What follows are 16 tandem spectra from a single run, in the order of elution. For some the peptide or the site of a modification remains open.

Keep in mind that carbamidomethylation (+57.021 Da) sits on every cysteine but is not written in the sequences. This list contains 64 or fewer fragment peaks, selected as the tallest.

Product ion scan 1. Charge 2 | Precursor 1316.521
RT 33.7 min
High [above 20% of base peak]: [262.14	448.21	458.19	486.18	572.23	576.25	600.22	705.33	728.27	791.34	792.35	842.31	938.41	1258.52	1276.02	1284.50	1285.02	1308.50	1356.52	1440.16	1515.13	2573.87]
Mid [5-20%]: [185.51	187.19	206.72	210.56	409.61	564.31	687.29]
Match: STCHNQNSM(+15.99)SICEEFSQQADDK
Match confidence: high
Ions assigned:
m/z 262.14: y2
m/z 448.21: y4
m/z 576.25: y5
m/z 791.34: y7
m/z 938.41: y8
m/z 1356.52: y11
m/z 486.18: b4
m/z 600.22: b5
m/z 728.27: b6
m/z 842.31: b7
m/z 687.29: y6-NH3

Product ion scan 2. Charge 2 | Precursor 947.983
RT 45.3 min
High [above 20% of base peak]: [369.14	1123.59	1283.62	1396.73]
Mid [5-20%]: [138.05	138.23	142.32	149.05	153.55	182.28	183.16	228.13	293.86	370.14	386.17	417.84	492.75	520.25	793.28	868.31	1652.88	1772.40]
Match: QEQLICPVNPGHLSFR
Match confidence: high
Ions assigned:
m/z 1123.59: y10
m/z 1283.62: y11
m/z 1396.73: y12
m/z 386.17: b3
m/z 369.14: b3-NH3

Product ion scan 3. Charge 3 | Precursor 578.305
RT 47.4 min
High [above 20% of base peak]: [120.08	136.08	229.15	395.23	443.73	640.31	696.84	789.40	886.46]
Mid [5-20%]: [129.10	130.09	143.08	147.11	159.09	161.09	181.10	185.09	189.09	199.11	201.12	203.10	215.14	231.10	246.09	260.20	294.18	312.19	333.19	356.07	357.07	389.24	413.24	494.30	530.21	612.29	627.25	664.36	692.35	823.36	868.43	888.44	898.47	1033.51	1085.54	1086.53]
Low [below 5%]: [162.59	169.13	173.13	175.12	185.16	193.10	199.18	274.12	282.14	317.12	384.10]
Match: STPTLTVFPPSSEELK
Match confidence: very high
Ions assigned:
m/z 147.11: y1
m/z 260.20: y2
m/z 389.24: y3
m/z 692.35: y6
m/z 789.40: y7
m/z 886.46: y8
m/z 443.73: y8^2
m/z 1033.51: y9
m/z 189.09: b2
m/z 129.10: y1-H2O
m/z 130.09: y1-NH3
m/z 868.43: y8-H2O
m/z 161.09: a2
m/z 173.13: int(TV-CO)
m/z 181.10: int(TP-H2O)
m/z 185.09: int(PS)
m/z 199.11: int(TP)
m/z 201.12: int(TV)
m/z 215.14: int(TL)
m/z 282.14: int(PPS)
m/z 294.18: int(PTL-H2O)
m/z 312.19: int(PTL)
m/z 413.24: int(TPTL)
m/z 530.21: int(PSSEE)
m/z 120.08: immonium F

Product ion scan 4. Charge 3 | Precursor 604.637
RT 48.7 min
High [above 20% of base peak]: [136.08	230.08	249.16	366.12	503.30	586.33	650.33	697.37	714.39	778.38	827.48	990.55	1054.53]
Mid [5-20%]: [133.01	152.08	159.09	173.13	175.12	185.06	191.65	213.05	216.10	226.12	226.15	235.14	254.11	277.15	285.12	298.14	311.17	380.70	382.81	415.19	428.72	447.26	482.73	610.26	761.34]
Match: DNSQSILYLQM(+15.99)NTLR
Match confidence: high
Ions assigned:
m/z 175.12: y1
m/z 503.30: y4
m/z 650.33: y5
m/z 778.38: y6
m/z 1054.53: y8
m/z 230.08: b2
m/z 586.33: y5-CH4SO
m/z 714.39: y6-CH4SO
m/z 380.70: y6-H2O^2
m/z 213.05: b2-NH3
m/z 136.08: immonium Y

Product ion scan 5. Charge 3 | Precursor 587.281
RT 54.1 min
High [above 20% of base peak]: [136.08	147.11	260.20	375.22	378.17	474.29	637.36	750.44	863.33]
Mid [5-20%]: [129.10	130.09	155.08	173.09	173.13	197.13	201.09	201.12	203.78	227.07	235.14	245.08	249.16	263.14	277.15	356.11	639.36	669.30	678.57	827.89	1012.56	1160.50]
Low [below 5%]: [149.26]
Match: LSSSDEEDFLYVDIK
Match confidence: very high
Ions assigned:
m/z 147.11: y1
m/z 260.20: y2
m/z 375.22: y3
m/z 474.29: y4
m/z 637.36: y5
m/z 750.44: y6
m/z 201.12: b2
m/z 863.33: b8
m/z 129.10: y1-H2O
m/z 130.09: y1-NH3
m/z 173.13: a2
m/z 227.07: int(DE-H2O)
m/z 245.08: int(DE)
m/z 249.16: int(LY-CO)
m/z 277.15: int(LY)
m/z 378.17: int(YVD)
m/z 136.08: immonium Y

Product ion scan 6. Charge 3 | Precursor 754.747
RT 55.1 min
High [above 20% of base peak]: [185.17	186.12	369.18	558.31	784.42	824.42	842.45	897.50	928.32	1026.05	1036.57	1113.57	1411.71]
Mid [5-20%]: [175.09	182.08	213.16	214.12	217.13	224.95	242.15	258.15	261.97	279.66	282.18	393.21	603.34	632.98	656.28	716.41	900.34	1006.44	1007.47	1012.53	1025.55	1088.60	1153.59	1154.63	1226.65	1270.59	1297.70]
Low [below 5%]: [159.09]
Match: LVSLTLSHNAITDLPEHVFR
Match confidence: high
Ions assigned:
m/z 558.31: y4
m/z 279.66: y4^2
m/z 784.42: y6
m/z 897.50: y7
m/z 1012.53: y8
m/z 1113.57: y9
m/z 1226.65: y10
m/z 1297.70: y11
m/z 1411.71: y12
m/z 1025.55: y18^2
m/z 213.16: b2
m/z 1036.57: b10
m/z 282.18: b3-H2O
m/z 185.17: a2
m/z 1026.05: y18^2+i

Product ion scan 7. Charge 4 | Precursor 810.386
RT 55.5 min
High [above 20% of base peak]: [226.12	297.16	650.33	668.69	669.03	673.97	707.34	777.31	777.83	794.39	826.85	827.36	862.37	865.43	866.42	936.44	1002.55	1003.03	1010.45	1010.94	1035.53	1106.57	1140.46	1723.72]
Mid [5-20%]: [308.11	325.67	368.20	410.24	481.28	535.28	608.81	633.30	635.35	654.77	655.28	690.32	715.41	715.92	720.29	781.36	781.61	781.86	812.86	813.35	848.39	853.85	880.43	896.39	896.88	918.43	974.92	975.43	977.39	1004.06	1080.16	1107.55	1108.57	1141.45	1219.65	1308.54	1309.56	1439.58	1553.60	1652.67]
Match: FCQEFQHYPAMGGVAPQALAVAASGPGSSFR
Match confidence: very high
Ions assigned:
m/z 650.33: y6
m/z 325.67: y6^2
m/z 707.34: y7
m/z 794.39: y8
m/z 865.43: y9
m/z 936.44: y10
m/z 1035.53: y11
m/z 1106.57: y12
m/z 1219.65: y13
m/z 308.11: b2
m/z 977.39: b7
m/z 1140.46: b8
m/z 1308.54: b10
m/z 654.77: b10^2
m/z 1439.58: b11
m/z 720.29: b11^2
m/z 1553.60: b13
m/z 777.31: b13^2
m/z 826.85: b14^2
m/z 1723.72: b15
m/z 862.37: b15^2
m/z 974.92: b17^2
m/z 1010.45: b18^2
m/z 633.30: y6-NH3
m/z 690.32: y7-NH3
m/z 848.39: y9-NH3
m/z 918.43: y10-H2O
m/z 853.85: b15-NH3^2
m/z 226.12: int(PQ)
m/z 297.16: int(APQ)
m/z 410.24: int(PQAL)
m/z 481.28: int(PQALA)

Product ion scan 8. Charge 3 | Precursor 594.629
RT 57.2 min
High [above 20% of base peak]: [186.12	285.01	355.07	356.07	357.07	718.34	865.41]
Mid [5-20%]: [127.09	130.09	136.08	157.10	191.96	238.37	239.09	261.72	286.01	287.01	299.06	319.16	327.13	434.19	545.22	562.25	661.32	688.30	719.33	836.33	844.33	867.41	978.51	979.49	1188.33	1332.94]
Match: NVDGTAFVIFGVQDGDK
Match confidence: high
Ions assigned:
m/z 319.16: y3
m/z 434.19: y4
m/z 562.25: y5
m/z 661.32: y6
m/z 718.34: y7
m/z 865.41: y8
m/z 978.51: y9
m/z 130.09: y1-NH3
m/z 545.22: y5-NH3
m/z 688.30: b7-NH3
m/z 186.12: a2
m/z 157.10: int(GV)

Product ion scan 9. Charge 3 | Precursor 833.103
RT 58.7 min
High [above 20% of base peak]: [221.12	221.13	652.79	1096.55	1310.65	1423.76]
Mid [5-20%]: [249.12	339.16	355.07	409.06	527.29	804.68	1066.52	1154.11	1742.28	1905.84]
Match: TFEGLGQLEVLTLNDNQIHEVK
Match confidence: low
Ions assigned:
m/z 1096.55: y9
m/z 1310.65: y11
m/z 1423.76: y12
m/z 249.12: b2
m/z 221.13: a2

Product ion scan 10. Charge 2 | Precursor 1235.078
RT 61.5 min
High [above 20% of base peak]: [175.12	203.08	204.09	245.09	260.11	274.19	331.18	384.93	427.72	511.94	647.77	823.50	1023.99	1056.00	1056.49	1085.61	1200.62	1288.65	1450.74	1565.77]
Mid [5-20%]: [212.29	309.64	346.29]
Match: AMGVPM(+15.99)MGLDYSDEINQVVEVR
Match confidence: low
Other possibilities: AMGVPMM(+15.99)GLDYSDEINQVVEVR [low]
Positional isomers that this scan does not fully resolve.
Ions assigned (best match):
m/z 175.12: y1
m/z 274.19: y2
m/z 1085.61: y9
m/z 1200.62: y10
m/z 1450.74: y12
m/z 1565.77: y13
m/z 1056.00: y18^2
m/z 203.08: b2
m/z 260.11: b3
m/z 1023.99: y18-CH4SO^2

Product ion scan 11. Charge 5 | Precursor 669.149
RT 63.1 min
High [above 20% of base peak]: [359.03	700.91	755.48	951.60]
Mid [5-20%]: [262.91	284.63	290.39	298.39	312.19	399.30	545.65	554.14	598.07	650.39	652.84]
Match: TM(+15.99)AFLEEELPITACGVYTYGKPVPGLVTLR
Match confidence: low
Ions assigned:
m/z 755.48: y7
m/z 951.60: y9
m/z 650.39: y12^2
m/z 700.91: y13^2
m/z 312.19: int(PIT)

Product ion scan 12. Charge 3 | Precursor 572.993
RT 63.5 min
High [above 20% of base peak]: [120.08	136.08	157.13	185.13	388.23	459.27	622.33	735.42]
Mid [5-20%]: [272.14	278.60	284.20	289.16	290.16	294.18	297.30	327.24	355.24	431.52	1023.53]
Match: ALVALGAVDTALYAVGGR
Match confidence: high
Ions assigned:
m/z 289.16: y3
m/z 388.23: y4
m/z 459.27: y5
m/z 622.33: y6
m/z 735.42: y7
m/z 185.13: b2
m/z 284.20: b3
m/z 355.24: b4
m/z 272.14: y3-NH3
m/z 157.13: a2
m/z 327.24: a4
m/z 136.08: immonium Y

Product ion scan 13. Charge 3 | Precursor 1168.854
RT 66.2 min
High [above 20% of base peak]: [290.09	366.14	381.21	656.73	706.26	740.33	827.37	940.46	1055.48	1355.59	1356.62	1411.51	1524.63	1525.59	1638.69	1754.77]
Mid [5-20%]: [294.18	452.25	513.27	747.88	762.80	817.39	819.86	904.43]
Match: DEPNNHGSGEDCVIILDNGLWNDISCQASFK
Match confidence: high
Ions assigned:
m/z 294.18: y2
m/z 381.21: y3
m/z 452.25: y4
m/z 740.33: y6
m/z 827.37: y7
m/z 940.46: y8
m/z 1055.48: y9
m/z 1355.59: y11
m/z 1754.77: y15
m/z 656.73: b12^2
m/z 1411.51: b13
m/z 706.26: b13^2
m/z 1524.63: b14
m/z 762.80: b14^2

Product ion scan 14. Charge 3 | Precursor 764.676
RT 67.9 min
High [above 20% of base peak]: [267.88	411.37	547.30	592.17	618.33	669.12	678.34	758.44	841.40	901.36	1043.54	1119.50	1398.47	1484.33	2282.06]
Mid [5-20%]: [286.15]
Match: LSCATSGFTFTDYYMSWVR
Match confidence: low
Ions assigned:
m/z 547.30: y4
m/z 678.34: y5
m/z 841.40: y6
m/z 1119.50: y8

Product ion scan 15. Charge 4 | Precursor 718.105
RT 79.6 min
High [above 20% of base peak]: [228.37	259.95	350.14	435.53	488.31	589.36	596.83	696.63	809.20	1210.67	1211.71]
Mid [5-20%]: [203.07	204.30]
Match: DSFYCSPFTISGSPLPYTFITVEIK
Match confidence: low
Ions assigned:
m/z 488.31: y4
m/z 589.36: y5
m/z 1210.67: y10
m/z 203.07: b2
m/z 350.14: b3
m/z 596.83: y10-H2O^2

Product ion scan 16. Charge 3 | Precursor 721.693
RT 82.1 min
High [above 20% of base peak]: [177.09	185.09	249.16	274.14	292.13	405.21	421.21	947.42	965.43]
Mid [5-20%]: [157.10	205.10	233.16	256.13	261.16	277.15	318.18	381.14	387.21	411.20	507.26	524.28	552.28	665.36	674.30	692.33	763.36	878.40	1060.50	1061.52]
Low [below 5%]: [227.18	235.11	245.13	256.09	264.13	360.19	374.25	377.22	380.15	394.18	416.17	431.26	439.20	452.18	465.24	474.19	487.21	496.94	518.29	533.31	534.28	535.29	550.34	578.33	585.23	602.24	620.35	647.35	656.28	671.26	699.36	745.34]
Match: IYQGTEADSIFSGFLIFPSA
Match confidence: high
Ions assigned:
m/z 177.09: y2
m/z 274.14: y3
m/z 421.21: y4
m/z 277.15: b2
m/z 405.21: b3
m/z 692.33: b6
m/z 763.36: b7
m/z 878.40: b8
m/z 965.43: b9
m/z 256.13: y3-H2O
m/z 387.21: b3-H2O
m/z 674.30: b6-H2O
m/z 745.34: b7-H2O
m/z 947.42: b9-H2O
m/z 1060.50: b10-H2O
m/z 249.16: a2
m/z 377.22: a3
m/z 157.10: int(PS-CO)
m/z 185.09: int(PS)
m/z 205.10: int(GF)
m/z 227.18: int(LI)
m/z 233.16: int(IF-CO)
m/z 235.11: int(FS)
m/z 245.13: int(FP)
m/z 261.16: int(IF)
m/z 292.13: int(YQ)
m/z 318.18: int(GFL)
m/z 374.25: int(FLI)
m/z 439.20: int(FSGF)

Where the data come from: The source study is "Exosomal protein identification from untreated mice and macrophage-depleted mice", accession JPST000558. Sample species: Mus musculus. The study asks which proteins on plasma-derived exosomes may relate to exosome clearance, which is delayed in mice lacking macrophages. Exosomes from the plasma of macrophage-depleted mice and of untreated control mice were compared by proteomics, with three samples per group. Exosomes isolated from mouse plasma; proteomic LC-MS/MS on a Q Exactive. Sample details: material: plasma-derived exosomes; treatment: untreated. Peptides were generated by digestion with trypsin. Acquisition was done on Q Exactive.